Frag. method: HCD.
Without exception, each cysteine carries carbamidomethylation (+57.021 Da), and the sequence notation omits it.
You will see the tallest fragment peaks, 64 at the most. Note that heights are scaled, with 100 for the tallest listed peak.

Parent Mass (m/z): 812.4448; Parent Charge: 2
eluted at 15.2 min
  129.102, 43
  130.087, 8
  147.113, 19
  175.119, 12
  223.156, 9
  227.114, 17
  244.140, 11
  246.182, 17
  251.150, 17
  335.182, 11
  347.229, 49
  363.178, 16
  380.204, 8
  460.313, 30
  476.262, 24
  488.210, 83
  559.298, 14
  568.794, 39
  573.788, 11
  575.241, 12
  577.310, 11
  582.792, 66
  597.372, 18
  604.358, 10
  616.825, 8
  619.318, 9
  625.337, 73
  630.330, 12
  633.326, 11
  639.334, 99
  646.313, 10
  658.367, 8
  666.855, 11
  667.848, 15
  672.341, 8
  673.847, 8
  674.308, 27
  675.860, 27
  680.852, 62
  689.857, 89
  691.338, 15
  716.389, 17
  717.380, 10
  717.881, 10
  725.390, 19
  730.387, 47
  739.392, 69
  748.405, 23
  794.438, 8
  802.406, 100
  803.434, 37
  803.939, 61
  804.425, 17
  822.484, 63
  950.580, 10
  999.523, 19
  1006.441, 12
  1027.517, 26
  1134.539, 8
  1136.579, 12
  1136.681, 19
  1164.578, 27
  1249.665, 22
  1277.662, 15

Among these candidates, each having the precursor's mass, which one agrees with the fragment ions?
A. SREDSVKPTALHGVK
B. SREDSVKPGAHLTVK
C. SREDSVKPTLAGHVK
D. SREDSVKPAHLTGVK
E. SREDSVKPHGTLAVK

Option B. Matching b and y ions: 12 for A, 20 for B, 12 for C, 12 for D and 12 for E.

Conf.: 99%
Peak assignments: y1-H2O = 129.102; y1-NH3 = 130.087; y1 = 147.113; internal HL-CO = 223.156; b2-NH3 = 227.114; b2 = 244.140; y2 = 246.182; internal HL = 251.150; y3 = 347.229; internal PGAH = 363.178; y4 = 460.313; internal PGAHL = 476.262; b4 = 488.210; b11-H2O²⁺ = 573.788; b5 = 575.241; internal PGAHLT = 577.310; b11²⁺ = 582.792; y5 = 597.372; b12-H2O²⁺ = 630.330; b12²⁺ = 639.334; a6 = 646.313; b6 = 674.308; b13-H2O²⁺ = 680.852; b13²⁺ = 689.857; b14-H2O²⁺ = 730.387; b14²⁺ = 739.392; b7 = 802.406; precursor-H2O²⁺ = 803.434; precursor-NH3²⁺ = 803.939; y8 = 822.484; y9 = 950.580; a10 = 999.523; b10 = 1027.517; a11 = 1136.579; y11 = 1136.681; b11 = 1164.578; a12 = 1249.665; b12 = 1277.662